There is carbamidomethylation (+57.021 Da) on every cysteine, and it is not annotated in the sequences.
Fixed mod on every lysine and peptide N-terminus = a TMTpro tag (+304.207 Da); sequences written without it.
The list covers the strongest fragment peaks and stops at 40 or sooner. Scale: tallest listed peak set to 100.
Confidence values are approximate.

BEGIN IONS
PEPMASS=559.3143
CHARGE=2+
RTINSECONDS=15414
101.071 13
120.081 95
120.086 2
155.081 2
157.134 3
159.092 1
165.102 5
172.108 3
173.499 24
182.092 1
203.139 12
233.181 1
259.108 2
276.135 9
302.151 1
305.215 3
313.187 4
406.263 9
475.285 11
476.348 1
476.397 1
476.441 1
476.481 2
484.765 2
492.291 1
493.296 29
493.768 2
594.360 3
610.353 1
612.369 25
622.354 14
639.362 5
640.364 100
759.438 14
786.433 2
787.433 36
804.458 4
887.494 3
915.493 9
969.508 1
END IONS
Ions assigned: {"y2 +AL": 203.139, "b1 +T": 406.263, "b2 +S": 493.296, "b3 +F": 640.364, "b4 +F": 787.433, "b5 +Q": 915.493, "y3-H2O": 313.187, "b2-H2O": 475.285, "b3-H2O": 622.354, "b6-NH3": 969.508, "a3": 612.369, "a4": 759.438, "a5": 887.494, "internal FQ": 276.135, "Q immonium": 101.071, "F immonium": 120.081, "cleaved tag": 305.215}
Hits:
1. TSFFQAL (0.95)
Molecular formula: C47[13C]7H81N9[15N]2O14; Monoisotopic mass: 1116.6140 Da; Precursor error: +0.0 ppm; Share of listed intensity explained: 84%; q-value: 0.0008; Peptide ends: one end was not made by the enzyme; Order not shown by the fragments: A6-L7

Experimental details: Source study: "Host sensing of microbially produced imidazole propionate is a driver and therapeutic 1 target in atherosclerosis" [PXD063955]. The sample under study is from Mus musculus. Protease: trypsin. Spectra were recorded on Orbitrap Fusion using HCD fragmentation.